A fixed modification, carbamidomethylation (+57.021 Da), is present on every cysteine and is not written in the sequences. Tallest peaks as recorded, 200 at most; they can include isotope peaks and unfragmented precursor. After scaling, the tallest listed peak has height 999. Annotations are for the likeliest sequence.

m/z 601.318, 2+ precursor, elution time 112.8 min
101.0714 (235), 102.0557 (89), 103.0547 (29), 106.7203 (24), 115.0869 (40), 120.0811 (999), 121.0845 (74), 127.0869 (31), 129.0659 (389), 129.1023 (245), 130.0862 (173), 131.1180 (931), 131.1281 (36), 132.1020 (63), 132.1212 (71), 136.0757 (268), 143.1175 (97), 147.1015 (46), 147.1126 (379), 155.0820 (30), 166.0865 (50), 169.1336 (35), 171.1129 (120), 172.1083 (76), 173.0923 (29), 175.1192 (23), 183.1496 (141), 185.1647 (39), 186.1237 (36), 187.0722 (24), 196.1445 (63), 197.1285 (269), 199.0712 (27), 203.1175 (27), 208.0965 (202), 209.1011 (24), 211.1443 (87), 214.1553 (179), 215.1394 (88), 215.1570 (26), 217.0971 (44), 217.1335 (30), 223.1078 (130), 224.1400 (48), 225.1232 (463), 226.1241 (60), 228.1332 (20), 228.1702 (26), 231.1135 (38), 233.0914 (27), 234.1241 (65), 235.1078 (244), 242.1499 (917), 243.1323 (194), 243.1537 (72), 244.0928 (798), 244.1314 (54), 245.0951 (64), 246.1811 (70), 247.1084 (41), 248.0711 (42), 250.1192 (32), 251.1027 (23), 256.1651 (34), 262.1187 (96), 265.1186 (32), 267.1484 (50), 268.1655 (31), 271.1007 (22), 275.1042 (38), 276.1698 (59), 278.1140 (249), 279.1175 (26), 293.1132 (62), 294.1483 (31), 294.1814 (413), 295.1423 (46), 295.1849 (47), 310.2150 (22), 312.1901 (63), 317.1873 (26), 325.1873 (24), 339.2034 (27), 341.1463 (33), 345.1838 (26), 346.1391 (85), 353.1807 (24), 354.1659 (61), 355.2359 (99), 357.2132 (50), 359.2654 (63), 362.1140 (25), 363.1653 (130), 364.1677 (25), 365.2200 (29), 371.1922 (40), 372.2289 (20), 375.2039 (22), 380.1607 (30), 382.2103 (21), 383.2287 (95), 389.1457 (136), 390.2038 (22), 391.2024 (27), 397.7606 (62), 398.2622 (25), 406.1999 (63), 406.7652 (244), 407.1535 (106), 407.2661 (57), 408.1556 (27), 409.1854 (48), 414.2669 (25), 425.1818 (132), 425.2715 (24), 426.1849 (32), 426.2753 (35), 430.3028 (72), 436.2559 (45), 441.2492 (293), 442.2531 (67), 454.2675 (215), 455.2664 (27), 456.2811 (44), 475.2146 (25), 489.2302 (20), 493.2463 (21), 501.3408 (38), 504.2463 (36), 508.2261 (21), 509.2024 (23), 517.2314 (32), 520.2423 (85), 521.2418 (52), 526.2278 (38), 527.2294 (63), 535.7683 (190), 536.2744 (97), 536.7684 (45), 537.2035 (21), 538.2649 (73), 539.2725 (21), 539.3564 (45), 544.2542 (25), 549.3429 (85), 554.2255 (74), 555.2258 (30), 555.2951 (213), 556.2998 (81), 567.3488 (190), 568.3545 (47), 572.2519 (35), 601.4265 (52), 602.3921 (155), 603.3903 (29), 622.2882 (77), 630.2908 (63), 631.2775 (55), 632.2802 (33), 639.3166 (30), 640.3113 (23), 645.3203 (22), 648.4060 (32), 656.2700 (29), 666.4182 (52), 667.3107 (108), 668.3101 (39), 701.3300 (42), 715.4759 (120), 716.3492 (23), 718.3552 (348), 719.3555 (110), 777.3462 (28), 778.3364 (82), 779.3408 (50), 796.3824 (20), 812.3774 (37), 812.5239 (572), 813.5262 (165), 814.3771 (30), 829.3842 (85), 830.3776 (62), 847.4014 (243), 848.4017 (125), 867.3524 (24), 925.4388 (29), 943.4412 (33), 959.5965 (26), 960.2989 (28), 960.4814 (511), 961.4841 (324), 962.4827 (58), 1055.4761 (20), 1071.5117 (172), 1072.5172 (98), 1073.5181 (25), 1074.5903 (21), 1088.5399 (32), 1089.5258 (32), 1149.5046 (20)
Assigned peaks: y1 +K 147.1126 | y2 +F 294.1814 | y3 +F 441.2492 | y4 +N 555.2951 | y5 +Y 718.3552 | y6 +E 847.4014 | y7 +L 960.4814 | y8 +Q 1088.5399 | b2 +IQ 242.1499 | b3 +L 355.2359 | y1-H2O 129.1023 | y1-NH3 130.0862 | y2-H2O 276.1698 | y4-NH3 538.2649 | y5-NH3 701.3300 | y6-H2O 829.3842 | y8-NH3 1071.5117 | y8-H2O++ 535.7683 | b2-H2O 224.1400 | b2-NH3 225.1232 | a2 214.1553 | internal-QLE-H2O 353.1807 | internal-QLE 371.1922 | internal-EYN-H2O 389.1457 | internal-LEY 406.1999 | internal-EYN 407.1535 | internal-NFF 409.1854 | internal-YNF 425.1818 | internal-LEYN 520.2423 | internal-EYNF 554.2255 | internal-YNFF 572.2519 | immonium Q 101.0714 | immonium E 102.0557 | immonium F 120.0811 | immonium Y 136.0757 | immonium F M+1 121.0845 | a2 M+1 215.1570 | b2-NH3 M+1 226.1241 | b2 M+1 243.1537 | y2 M+1 295.1849 | internal-EYN M+1 408.1556 | internal-YNF M+1 426.1849 | y3 M+1 442.2531 | internal-LEYN M+1 521.2418 | y8-H2O++ M+1 536.2744 | y4-NH3 M+1 539.2725 | internal-EYNF M+1 555.2258 | y4 M+1 556.2998 | y5 M+1 719.3555 | y6 M+1 848.4017 | y7 M+1 961.4841 | y7 M+2 962.4827 | y8-NH3 M+1 1072.5172 | y8-NH3 M+2 1073.5181
Putative peptide: IQLEYNFFK
Conf.: confident, 99%
Molecular formula: C59H84N12O15; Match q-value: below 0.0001; From protein: Calcium-transporting ATPase (CHLRE_02g145100v5, A0A2K3E3U6); Protein positions: 976-984; Organism: Chlamydomonas reinhardtii; Neutral mass: 1200.621 Da; Order not shown by the fragments: none

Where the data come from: Species: Chlamydomonas reinhardtii. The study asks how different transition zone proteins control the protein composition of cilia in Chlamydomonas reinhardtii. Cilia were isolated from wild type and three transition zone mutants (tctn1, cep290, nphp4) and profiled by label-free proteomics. Sample conditions: strain: 21gr (CC-1690, mt+); genotype: wild type; material: cilia. Proteins were digested with trypsin. MS/MS on Q Exactive HF, fragmentation by HCD.